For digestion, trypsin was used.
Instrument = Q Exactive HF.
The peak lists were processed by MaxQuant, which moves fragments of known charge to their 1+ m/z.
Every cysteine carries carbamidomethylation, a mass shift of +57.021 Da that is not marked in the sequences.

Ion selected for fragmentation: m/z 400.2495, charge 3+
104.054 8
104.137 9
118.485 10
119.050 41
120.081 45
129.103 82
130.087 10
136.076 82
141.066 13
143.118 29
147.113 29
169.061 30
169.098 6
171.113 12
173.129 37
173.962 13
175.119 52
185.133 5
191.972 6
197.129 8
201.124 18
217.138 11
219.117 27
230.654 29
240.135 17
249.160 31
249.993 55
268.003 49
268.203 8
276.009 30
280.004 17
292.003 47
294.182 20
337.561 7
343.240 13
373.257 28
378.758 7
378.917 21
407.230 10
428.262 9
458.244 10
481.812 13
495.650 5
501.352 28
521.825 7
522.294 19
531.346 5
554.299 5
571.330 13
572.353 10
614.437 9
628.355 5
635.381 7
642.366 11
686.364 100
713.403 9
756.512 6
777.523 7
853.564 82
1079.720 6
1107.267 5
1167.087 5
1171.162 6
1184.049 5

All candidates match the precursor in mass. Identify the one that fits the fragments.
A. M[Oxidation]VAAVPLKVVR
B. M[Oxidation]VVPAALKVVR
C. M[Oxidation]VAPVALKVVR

The answer is M[Oxidation]VVPAALKVVR, option B. b and y ions matched in the spectrum: 4 for A, 8 for B and 5 for C.

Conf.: confident
Peak identities: 104.054 [immonium M]; 175.119 [y1]; 219.117 [a2]; 343.240 [y6^2]; 373.257 [y3]; 378.758 [y7^2]; 378.917 [precursor-CH4SO^3]; 501.352 [y4]; 614.437 [y5]; 756.512 [y7]; 853.564 [y8]